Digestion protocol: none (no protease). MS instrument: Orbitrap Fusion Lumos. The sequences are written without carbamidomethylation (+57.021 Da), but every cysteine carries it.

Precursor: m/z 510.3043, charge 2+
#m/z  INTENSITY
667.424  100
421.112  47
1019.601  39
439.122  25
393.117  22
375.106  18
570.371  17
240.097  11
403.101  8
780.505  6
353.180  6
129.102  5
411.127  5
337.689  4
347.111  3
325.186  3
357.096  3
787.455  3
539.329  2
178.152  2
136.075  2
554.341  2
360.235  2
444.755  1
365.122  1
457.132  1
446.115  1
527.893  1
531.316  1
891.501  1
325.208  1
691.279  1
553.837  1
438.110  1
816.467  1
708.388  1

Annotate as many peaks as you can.
129.102: y1-H2O
240.097: b2
325.186: a3
353.180: b3
360.235: y3
570.371: y5
667.424: y6
780.505: y7
816.467: b7
1019.601: precursor

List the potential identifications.
1) (-17.03)-QQLPPLRGK [very high, 99%]

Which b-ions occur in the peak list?
b2, b3 and b7.

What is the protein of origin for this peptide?
Histone deacetylase 9 (HDAC9, Q9UKV0), residues 122 to 130.

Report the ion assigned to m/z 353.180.
The ion b3 gives the peak at m/z 353.180; it corresponds to the first 3 residues (QQL), charge 1+.

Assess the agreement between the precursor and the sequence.
Theory gives m/z 510.3035; the error is then +1.6 ppm.